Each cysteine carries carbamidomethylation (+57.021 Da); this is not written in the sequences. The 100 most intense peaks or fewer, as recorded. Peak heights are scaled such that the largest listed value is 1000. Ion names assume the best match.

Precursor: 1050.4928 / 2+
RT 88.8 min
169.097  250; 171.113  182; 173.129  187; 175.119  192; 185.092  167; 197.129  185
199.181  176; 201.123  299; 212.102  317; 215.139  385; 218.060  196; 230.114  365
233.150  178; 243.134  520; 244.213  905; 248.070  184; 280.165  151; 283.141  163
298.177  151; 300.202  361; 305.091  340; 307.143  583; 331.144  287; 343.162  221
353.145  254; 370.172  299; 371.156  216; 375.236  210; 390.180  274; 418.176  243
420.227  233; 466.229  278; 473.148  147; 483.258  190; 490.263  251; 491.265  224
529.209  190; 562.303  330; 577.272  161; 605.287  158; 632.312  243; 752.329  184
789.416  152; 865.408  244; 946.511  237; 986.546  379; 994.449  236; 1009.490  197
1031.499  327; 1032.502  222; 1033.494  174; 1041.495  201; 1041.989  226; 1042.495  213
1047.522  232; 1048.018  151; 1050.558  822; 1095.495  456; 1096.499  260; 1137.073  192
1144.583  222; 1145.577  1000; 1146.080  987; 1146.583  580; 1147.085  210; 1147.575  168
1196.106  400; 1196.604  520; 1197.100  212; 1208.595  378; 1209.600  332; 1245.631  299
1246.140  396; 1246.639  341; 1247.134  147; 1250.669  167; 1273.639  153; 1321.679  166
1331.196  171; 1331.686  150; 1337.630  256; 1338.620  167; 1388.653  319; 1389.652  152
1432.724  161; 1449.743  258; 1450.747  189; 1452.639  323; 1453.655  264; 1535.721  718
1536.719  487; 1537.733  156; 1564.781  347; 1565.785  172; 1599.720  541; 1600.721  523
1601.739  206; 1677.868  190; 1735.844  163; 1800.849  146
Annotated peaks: 175.12 y1, 375.24 y3, 490.26 y4, 605.29 y5, 752.33 y6, 865.41 y7, 994.45 y8, 1095.50 y9, 1208.60 y10, 1337.63 y11, 1452.64 y12, 1599.72 y13, 230.11 b2, 1031.50 y9-CH4SO, 1144.58 y10-CH4SO, 1388.65 y12-CH4SO, 1535.72 y13-CH4SO, 1735.84 y15-CH4SO, 212.10 b2-H2O, 283.14 b3-H2O, 370.17 b4-H2O, 371.16 b4-NH3, 483.26 b5-H2O, 1041.50 precursor-H2O++, 1032.50 y9-CH4SO isotope, 1041.99 precursor-H2O++ isotope, 1042.50 precursor-H2O++ 2nd isotope, 1096.50 y9 isotope, 1209.60 y10 isotope, 1389.65 y12-CH4SO isotope, 1536.72 y13-CH4SO isotope, 1537.73 y13-CH4SO 2nd isotope, 1600.72 y13 isotope
Candidate sequences:
1. QTASIFDELTELM(ox)DDVTR (secure)
Error: -0.9 ppm
Share of listed intensity explained: 33%
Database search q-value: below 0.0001
Residues the ladder does not order: Q1-T2, A3-I5, V16-T17

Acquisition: Derived from Entamoeba histolytica HM-1:IMSS. Enzymatic digestion was performed using trypsin. The measurements were made on Orbitrap Fusion Lumos.